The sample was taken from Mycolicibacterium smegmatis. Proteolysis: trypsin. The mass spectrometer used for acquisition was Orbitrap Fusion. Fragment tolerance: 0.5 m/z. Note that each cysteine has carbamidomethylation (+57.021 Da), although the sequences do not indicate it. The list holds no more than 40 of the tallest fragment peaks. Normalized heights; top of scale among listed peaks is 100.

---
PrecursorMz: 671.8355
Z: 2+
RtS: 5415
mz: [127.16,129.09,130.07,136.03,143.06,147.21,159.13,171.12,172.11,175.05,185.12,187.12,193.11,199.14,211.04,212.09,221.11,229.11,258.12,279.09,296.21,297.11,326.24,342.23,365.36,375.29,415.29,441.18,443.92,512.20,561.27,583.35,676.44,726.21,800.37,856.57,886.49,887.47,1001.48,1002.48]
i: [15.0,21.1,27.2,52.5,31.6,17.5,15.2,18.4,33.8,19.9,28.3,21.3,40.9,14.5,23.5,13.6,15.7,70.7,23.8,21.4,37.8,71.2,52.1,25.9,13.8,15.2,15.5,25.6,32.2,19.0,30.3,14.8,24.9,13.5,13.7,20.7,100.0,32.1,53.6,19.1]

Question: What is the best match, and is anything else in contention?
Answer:
1. GNGIDPLDWVEK (prob. 0.99)

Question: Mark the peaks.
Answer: 129.09 y1-H2O, 130.07 y1-NH3, 147.21 y1, 159.13 Imm-W, 172.11 b2, 211.04 b3-H2O, 229.11 b3, 258.12 y2-H2O, 342.23 b4, 375.29 y3, 443.92 y7^2+, 561.27 y4, 676.44 y5, 886.49 y7, 887.47 y7 M+1, 1001.48 y8, 1002.48 y8 M+1

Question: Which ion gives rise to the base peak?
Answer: At m/z 886.49 the ion is y7, which denotes the last 7 residues (PLDWVEK), charge 1+.

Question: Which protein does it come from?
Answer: Valine--tRNA ligase (valS, I7G5N8), residues 546 to 557.